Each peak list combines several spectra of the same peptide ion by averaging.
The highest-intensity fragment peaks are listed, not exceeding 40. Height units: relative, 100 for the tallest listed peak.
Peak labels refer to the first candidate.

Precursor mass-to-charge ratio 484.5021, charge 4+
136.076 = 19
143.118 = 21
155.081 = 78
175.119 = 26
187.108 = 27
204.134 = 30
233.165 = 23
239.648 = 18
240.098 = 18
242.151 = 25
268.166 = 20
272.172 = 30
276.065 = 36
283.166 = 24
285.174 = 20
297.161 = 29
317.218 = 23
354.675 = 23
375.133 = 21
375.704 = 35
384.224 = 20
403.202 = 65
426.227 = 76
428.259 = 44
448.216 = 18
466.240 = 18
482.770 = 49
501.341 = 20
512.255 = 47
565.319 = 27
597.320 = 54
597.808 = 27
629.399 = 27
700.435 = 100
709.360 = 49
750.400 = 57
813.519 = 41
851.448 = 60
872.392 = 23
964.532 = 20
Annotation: {"y(1)": 175.119, "y(2)": 272.172, "y(4)": 428.259, "y(5)": 565.319, "y(5) 2+": 283.166, "y(8)": 750.400, "y(8) 2+": 375.704, "y(9)": 851.448, "y(9) 2+": 426.227, "y(10)": 964.532, "y(10) 2+": 482.770, "b(9)": 872.392, "b(6)-H2O": 466.240, "int C(+57.02)DV": 375.133}
Assignment: GGKGPSIC(+57.02)DVLTGGAHGVPR
How sure: probable
Alternative assignments: n/a
Chemical formula: C81H135N27O26S | Calculated mass: 1933.9792 Da | Matched intensity: 37% | Bond coverage: 8 of 19 | Source protein: 6-phospho-beta-glucosidase BglA (bglA, Q46829) | Residues: 30-49 | Species: Escherichia coli | Order not shown by the fragments: G1-D9, G13-A15, G17-V18

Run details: Sample species: Escherichia coli. Dissociation method: HCD.